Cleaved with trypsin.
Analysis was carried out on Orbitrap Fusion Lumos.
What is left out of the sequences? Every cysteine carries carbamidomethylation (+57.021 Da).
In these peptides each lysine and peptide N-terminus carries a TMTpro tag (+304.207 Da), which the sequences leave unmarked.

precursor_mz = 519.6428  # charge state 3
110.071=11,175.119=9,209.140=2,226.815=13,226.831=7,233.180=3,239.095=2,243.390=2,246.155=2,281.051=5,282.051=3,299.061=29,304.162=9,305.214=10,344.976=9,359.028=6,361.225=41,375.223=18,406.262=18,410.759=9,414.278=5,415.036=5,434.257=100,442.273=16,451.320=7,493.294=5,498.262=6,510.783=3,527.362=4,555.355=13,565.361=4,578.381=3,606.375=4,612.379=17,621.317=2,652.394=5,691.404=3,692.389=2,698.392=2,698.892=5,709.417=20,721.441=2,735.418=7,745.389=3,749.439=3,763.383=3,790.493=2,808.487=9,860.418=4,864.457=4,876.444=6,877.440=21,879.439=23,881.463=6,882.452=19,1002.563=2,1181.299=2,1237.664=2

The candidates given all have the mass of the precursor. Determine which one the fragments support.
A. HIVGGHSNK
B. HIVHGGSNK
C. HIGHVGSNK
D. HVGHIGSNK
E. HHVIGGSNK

Candidate C, HIGHVGSNK. Matched b and y ions stand at 6 for A, 7 for B, 11 for C, 6 for D and 5 for E.

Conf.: 99%
Fragment assignments:
- 110.071: immonium H
- 305.214: tag ion
- 375.223: b4 2+
- 414.278: a1
- 442.273: b1
- 451.320: y1
- 527.362: a2
- 555.355: b2
- 565.361: y2
- 612.379: b3
- 652.394: y3
- 691.404: y4-H2O
- 692.389: y4-NH3
- 709.417: y4
- 721.441: a4
- 749.439: b4
- 808.487: y5
- 1002.563: y7